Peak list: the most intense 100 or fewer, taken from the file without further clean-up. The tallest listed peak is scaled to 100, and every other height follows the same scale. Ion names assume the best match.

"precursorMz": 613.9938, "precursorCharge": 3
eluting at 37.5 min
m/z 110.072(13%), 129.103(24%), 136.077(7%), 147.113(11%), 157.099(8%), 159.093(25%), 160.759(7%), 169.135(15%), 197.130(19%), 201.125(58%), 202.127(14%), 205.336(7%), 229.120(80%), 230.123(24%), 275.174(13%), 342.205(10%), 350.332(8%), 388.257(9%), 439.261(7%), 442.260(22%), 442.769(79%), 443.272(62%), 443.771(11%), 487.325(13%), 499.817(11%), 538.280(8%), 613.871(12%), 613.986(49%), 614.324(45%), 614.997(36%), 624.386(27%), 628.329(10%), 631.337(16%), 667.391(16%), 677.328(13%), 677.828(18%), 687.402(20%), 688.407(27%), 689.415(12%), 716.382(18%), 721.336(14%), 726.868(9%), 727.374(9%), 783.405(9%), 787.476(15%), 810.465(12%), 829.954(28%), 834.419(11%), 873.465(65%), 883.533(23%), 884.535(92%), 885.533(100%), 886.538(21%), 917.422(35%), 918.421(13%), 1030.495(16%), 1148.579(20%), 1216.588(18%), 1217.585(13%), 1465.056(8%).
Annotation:
ion	m/z
b8	917.422
y6	624.386
imm(W)	159.093
y1-H2O	129.103
b11++ iso1	677.828
b10	1216.588
b9	1030.495
b8 iso1	918.421
b11++	677.328
y5	487.325
b10 iso1	1217.585
imm(H)	110.072
y3	275.174
y7	810.465
y1	147.113
b5	628.329
y4	388.257
b13++	783.405
b12++	726.868
b12++ iso1	727.374
Ranking:
- RVDAWSSDLWHVLAGK - almost certain
Mods: none
Elemental formula: C84H126N24O23
Precursor neutral mass: 1838.960 Da

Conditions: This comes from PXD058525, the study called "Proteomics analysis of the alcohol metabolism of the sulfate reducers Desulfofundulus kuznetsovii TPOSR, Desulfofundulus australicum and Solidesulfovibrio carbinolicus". The sample: material: cells; genotype: wild type; treatment: electron donor: ethanol; dose: 20 mM; medium: sulfate basal medium with cobalt and vitamin B12; time: mid-exponential phase. Digestion protease: trypsin. Acquisition: HCD on Orbitrap Exploris 480.